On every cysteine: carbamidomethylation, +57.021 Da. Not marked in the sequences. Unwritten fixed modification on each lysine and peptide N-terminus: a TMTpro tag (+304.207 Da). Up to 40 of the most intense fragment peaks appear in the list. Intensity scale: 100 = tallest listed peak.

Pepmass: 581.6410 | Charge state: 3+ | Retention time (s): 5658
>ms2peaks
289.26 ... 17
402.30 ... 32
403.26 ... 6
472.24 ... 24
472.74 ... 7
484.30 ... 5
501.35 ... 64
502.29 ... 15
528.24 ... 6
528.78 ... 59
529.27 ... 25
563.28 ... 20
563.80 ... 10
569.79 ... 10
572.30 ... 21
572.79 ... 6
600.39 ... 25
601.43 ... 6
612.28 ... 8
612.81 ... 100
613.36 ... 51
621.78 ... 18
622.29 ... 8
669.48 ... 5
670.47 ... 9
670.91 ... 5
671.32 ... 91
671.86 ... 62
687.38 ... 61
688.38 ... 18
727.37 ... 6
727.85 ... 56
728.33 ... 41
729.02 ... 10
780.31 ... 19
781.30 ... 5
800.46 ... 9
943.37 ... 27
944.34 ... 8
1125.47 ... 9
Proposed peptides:
1. CAEDYLSVVLNR (prob. 99%)
Modifications: only the fixed ones; Molecular formula: C69[13C]7H124N18[15N]2O24S; Calculated mass: 1741.8994 Da; Explained intensity: 73%; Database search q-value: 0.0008; Observed mass: 1741.901 Da
Peak annotations: 289.26 = y2, 402.30 = y3, 501.35 = y4, 600.39 = y5, 687.38 = y6, 800.46 = y7, 780.31 = b4, 943.37 = b5, 472.24 = b5 2+, 528.78 = b6 2+, 572.30 = b7 2+, 621.78 = b8 2+, 671.32 = b9 2+, 727.85 = b10 2+, 484.30 = y4-NH3, 669.48 = y6-H2O, 1125.47 = b7-H2O, 563.28 = b7-H2O 2+, 612.81 = b8-H2O 2+, 403.26 = y3 iso1, 502.29 = y4 iso1, 601.43 = y5 iso1, 688.38 = y6 iso1, 781.30 = b4 iso1, 944.34 = b5 iso1

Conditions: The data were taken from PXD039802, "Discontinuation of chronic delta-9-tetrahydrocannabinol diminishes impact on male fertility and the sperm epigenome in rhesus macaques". Taxonomy: Macaca mulatta. Proteolytic enzyme: trypsin. These spectra were measured on Orbitrap Fusion. Fragment masses are of low resolution, good to about 0.5 m/z.